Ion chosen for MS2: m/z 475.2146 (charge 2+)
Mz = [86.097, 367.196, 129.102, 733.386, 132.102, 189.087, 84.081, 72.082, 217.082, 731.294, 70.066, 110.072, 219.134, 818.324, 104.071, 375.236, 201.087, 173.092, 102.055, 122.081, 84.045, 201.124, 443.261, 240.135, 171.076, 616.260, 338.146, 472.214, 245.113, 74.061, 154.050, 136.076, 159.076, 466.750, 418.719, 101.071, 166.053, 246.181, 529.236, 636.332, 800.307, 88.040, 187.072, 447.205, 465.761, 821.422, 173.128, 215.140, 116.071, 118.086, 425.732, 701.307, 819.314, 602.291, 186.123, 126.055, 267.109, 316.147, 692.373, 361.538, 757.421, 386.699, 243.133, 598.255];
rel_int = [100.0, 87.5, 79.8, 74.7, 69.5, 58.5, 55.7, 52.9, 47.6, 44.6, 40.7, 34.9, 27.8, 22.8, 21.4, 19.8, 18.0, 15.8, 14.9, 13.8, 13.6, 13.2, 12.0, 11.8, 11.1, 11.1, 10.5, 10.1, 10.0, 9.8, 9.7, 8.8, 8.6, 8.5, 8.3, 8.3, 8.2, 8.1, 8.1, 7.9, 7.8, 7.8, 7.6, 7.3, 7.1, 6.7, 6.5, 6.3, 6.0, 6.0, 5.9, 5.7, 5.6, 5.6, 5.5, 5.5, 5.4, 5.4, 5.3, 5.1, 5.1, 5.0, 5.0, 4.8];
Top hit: READGSDSL
Probability: 0.80
Other possibilities: RENESDSL (prob. 0.15)
The fragments do not clearly separate these candidates.
Precursor neutral mass: 948.415 Da
Annotated peaks for the first candidate:
- Imm-E-H2O, 84.045
- Imm-L/I, 86.097
- Imm-D, 88.040
- Imm-E, 102.055
- y1, 132.102
- y2-H2O, 201.124
- y2, 219.134
- y3-H2O, 316.147
- b4, 472.214
- b5, 529.236
- b6-H2O, 598.255
- b6, 616.260
- b7, 731.294
- b8-H2O, 800.307
- b8, 818.324

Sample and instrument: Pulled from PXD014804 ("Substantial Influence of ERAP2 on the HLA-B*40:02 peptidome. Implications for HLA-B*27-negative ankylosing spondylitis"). The sample was taken from Homo sapiens. Experimental condition: strain: HMy2.C1R transfected with HLA-B*40:02; material: B lymphoblastoid cells; extract: HLA class I-bound peptides (W6/32 immunoaffinity, acid elution). Digestion: none; peptides measured without protease treatment. How were the spectra acquired? On Q Exactive, using HCD.